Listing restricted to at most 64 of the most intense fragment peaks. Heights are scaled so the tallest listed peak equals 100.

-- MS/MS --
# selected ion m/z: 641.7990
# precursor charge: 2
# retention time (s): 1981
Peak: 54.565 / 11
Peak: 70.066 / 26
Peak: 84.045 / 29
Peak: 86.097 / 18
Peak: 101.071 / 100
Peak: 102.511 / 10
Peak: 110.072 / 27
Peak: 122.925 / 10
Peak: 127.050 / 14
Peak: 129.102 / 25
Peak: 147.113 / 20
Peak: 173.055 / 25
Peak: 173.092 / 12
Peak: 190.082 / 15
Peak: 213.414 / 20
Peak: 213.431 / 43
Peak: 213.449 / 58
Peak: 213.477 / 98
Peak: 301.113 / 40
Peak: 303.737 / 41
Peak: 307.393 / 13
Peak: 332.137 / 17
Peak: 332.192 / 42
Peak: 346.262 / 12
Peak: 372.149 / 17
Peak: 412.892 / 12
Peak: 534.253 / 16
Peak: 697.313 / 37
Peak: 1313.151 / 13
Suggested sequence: GDQATIYSDGQK, probability 99%
PTMs: none
Formula: C53H83N15O22
Calculated mass: 1281.5837 Da
Mass error: -0.2 ppm
Matched intensity: 45%
Observed mass: 1281.583 Da
Stretches of unproven order: G1-D2, T5-I6, S8-D9, G10-Q11
Assigned peaks: 84.045 -> imm Q-NH3, 86.097 -> imm L/I, 101.071 -> imm Q, 129.102 -> y1-H2O+, 147.113 -> y1+, 173.055 -> b2+, 301.113 -> b3+, 332.192 -> y3+, 372.149 -> b4+, 534.253 -> y5+, 697.313 -> y6+

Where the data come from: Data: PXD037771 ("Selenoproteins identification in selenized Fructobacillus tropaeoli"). Organism: Fructobacillus tropaeoli. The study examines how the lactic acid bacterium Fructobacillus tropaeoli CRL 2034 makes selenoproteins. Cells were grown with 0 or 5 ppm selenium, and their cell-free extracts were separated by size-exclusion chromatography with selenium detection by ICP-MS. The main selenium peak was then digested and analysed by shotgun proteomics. The enzyme used for digestion was trypsin. How were the spectra acquired? On Q Exactive HF, using HCD.